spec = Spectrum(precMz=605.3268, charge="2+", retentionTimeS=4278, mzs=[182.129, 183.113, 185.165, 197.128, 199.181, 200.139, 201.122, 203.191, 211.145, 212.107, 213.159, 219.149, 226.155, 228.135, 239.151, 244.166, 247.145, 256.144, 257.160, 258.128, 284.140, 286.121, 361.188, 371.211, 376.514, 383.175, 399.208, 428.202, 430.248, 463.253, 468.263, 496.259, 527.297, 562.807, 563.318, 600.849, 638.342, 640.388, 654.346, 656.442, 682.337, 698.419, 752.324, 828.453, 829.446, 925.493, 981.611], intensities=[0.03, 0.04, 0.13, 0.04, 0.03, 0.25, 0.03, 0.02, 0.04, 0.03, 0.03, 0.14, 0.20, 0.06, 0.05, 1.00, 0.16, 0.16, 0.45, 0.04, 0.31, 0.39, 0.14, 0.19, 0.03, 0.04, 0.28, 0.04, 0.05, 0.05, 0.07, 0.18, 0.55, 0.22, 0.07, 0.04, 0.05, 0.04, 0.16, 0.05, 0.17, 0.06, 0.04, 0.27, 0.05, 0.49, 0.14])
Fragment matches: [(244.166, "y2 +PK"), (430.248, "y3 +W"), (527.297, "y4 +P"), (640.388, "y5 +L"), (828.453, "y7 +GM"), (925.493, "y8 +P"), (463.253, "y8^2"), (226.155, "y2-18"), (228.135, "GGI internal"), (286.121, "PGM internal"), (399.208, "IPGM internal"), (496.259, "PGMLP internal"), (682.337, "PGMLPW internal")]
Possible sequences:
- GGGIPGMLPWPK (99%)
Chemical formula: C57H88N14O13S
Theoretical neutral mass: 1208.6376 Da
Mass error: +1.2 ppm
Measured neutral mass: 1208.639 Da
Specificity: one end was not made by the enzyme

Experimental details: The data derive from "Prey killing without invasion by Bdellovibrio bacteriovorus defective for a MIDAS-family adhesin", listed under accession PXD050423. Sample details: organism: Escherichia coli prey with Bdellovibrio bacteriovorus predator; strain: B. bacteriovorus HD100 Δbd0875 on E. coli S17-1; material: empty bdelloplasts enriched by Percoll gradient; genotype: predator deletion of bd0875 (MIDAS adhesin). Proteins were digested with trypsin. The spectra come from Q Exactive, and fragmentation was by HCD.